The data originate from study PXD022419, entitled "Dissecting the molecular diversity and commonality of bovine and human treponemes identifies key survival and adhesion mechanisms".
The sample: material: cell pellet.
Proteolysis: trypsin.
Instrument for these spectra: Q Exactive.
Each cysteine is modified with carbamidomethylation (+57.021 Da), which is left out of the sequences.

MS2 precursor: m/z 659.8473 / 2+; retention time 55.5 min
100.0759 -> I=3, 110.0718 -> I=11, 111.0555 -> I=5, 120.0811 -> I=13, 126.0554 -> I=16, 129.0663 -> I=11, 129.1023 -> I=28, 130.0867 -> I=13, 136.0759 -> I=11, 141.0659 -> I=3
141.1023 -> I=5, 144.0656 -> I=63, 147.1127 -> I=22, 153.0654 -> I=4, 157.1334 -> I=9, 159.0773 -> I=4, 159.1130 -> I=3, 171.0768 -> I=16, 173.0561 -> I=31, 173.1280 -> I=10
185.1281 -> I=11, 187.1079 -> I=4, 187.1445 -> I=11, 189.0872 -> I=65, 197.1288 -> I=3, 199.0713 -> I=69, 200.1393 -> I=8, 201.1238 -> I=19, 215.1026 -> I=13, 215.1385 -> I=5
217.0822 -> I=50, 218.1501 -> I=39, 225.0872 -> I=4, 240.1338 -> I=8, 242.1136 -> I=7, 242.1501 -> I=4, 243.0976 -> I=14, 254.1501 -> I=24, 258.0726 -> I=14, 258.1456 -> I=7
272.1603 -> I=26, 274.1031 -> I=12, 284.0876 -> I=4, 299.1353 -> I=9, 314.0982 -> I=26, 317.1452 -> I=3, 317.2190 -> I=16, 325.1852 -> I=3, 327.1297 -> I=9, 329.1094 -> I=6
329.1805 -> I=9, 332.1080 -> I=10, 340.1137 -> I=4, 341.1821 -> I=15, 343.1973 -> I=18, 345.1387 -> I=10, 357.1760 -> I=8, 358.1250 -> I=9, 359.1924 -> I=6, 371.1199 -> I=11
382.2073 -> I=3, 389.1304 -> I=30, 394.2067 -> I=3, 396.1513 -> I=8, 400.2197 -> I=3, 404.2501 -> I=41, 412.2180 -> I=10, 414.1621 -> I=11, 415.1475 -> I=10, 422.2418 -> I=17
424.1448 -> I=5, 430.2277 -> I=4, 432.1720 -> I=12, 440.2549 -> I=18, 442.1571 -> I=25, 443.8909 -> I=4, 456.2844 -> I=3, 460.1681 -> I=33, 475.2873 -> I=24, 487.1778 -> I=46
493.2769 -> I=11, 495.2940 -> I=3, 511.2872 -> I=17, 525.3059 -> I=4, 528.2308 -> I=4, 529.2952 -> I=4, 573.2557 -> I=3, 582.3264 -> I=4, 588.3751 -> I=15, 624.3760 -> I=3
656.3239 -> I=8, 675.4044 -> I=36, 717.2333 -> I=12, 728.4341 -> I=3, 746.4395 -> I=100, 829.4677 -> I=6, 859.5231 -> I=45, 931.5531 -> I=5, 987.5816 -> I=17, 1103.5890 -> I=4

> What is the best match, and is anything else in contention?
DTN(deam)GAIASLASVAK [99%]

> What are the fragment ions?
746.4395 = y8, 199.0713 = b2-H2O, 189.0872 = a2, 217.0822 = b2, 859.5231 = y9, 404.2501 = y4, 218.1501 = y2, 675.4044 = y7, 460.1681 = b5, 173.0561 = internal N(deam)G, 389.1304 = b4, 129.1023 = y1-H2O, 272.1603 = internal IAS, 314.0982 = b3-H2O, 442.1571 = b5-H2O, 475.2873 = y5, 254.1501 = internal IAS-H2O, 147.1127 = y1, 201.1238 = y2-NH3, 343.1973 = internal AIAS, 987.5816 = y11, 317.2190 = y3, 588.3751 = y6, 130.0867 = y1-NH3, 432.1720 = a5, 274.1031 = internal TN(deam)G, 185.1281 = internal AI, 371.1199 = b4-H2O, 129.0663 = internal GA, 345.1387 = internal TN(deam)GA, 332.1080 = b3, 329.1805 = internal ASVA, 157.1334 = internal AI-CO, 240.1338 = internal ASV-H2O, 357.1760 = internal N(deam)GAI, 200.1393 = y2-H2O, 258.1456 = internal ASV, 359.1924 = internal SLAS, 159.0773 = internal AS, 242.1501 = internal GAI, 187.1079 = internal SV, 573.2557 = b6, 728.4341 = y8-H2O, 141.0659 = internal AS-H2O, 159.1130 = internal SV-CO

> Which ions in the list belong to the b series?
b2, b3, b4, b5 and b6.

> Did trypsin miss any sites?
No missed sites.

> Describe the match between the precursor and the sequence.
The calculated value is m/z 659.8461, and the resulting error is +1.8 ppm.

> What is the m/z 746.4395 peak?
The ion at m/z 746.4395 is y8, corresponding to the last 8 residues (ASLASVAK), charge 1+.